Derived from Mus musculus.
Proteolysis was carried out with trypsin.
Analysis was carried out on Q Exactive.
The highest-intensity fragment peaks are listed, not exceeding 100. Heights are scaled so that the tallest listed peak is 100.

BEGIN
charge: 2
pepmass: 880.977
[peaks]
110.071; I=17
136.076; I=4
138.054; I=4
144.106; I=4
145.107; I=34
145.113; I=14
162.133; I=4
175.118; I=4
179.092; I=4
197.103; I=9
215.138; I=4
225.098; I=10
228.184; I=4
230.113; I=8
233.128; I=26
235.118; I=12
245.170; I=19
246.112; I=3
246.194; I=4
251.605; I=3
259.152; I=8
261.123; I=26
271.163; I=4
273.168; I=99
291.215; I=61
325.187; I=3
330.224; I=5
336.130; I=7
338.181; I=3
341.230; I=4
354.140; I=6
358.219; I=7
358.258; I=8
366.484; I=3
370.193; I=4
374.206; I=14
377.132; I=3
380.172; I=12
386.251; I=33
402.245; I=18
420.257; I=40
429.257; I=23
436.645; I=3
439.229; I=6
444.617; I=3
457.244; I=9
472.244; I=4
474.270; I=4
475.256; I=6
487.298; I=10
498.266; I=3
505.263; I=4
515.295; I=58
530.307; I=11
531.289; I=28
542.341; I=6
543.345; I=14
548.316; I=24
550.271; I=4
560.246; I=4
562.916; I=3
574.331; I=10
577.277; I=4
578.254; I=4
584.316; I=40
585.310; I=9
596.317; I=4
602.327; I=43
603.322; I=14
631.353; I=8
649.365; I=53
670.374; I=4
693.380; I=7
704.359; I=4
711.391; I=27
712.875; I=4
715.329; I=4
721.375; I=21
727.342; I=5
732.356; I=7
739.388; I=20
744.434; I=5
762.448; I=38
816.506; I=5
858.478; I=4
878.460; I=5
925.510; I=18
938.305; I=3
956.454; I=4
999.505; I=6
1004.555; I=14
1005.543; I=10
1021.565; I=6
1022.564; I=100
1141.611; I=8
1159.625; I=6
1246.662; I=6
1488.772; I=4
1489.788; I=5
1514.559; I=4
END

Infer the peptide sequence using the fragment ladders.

A precursor at m/z 880.977 with charge 2+ means a neutral mass of 1759.939 Da.

From the C-terminus, the y series, with water plus one proton (19.018) as its origin:
y1 291.215: +272.197 = K(+144.10)
y2 420.257: +129.042 = E
y3 548.316: +128.059 = Q
y4 649.365: +101.049 = T
y5 762.448: +113.083 = L/I
y6 925.510: +163.062 = Y
y7 1022.564: +97.054 = P
y8 1159.625: +137.061 = H
y9 1246.662: +87.037 = S
y11 1488.772: +242.110 = a gap that may be E + L/I, or N + Q (this step gives no order)
What is left from the last y ion to MH+: 272.17 = Q with the terminal +144.10

Reading from the N-terminal end, the b series starts at a proton (1.007):
b1 273.168: +272.161 = Q with the terminal +144.10
b2 386.251: +113.083 = L/I
b3 515.295: +129.044 = E
b4 602.327: +87.032 = S
b5 739.388: +137.061 = H
b7 999.505: +260.117 = a gap that may be L/I + M(+15.99), or P + Y (this step gives no order)

The matched peptide is [iTRAQ4plex]-QIESHPYLTQEK[iTRAQ4plex], calculated mass 1759.935 Da. The mass differences alone cannot distinguish L from I.

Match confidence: 0.99
Fragment annotation: 110.071 = imm H, 136.076 = imm Y, 197.103 = SH-CO internal, 215.138 = LT internal, 225.098 = SH internal, 230.113 = TQ internal, 233.128 = PY-CO internal, 235.118 = HP internal, 245.170 = a1+, 261.123 = PY internal, 273.168 = b1+, 291.215 = y1+, 336.130 = ESH-H2O internal, 354.140 = ESH internal, 358.258 = a2+, 374.206 = PYL internal, 386.251 = b2+, 402.245 = y2-H2O+, 420.257 = y2+, 472.244 = LTQE internal, 475.256 = PYLT internal, 487.298 = a3+, 498.266 = b3-NH3+, 515.295 = b3+, 530.307 = y3-H2O+, 531.289 = y3-NH3+, 548.316 = y3+, 574.331 = a4+, 584.316 = b4-H2O+, 602.327 = b4+, 631.353 = y4-H2O+, 649.365 = y4+, 711.391 = a5+, 721.375 = b5-H2O+, 732.356 = PYLTQE internal, 739.388 = b5+, 744.434 = y5-H2O+, 762.448 = y5+, 925.510 = y6+, 999.505 = b7+, 1004.555 = y7-H2O+, 1005.543 = y7-NH3+, 1022.564 = y7+, 1141.611 = y8-H2O+, 1159.625 = y8+, 1246.662 = y9+, 1488.772 = y11+, 1489.788 = y11+ 13C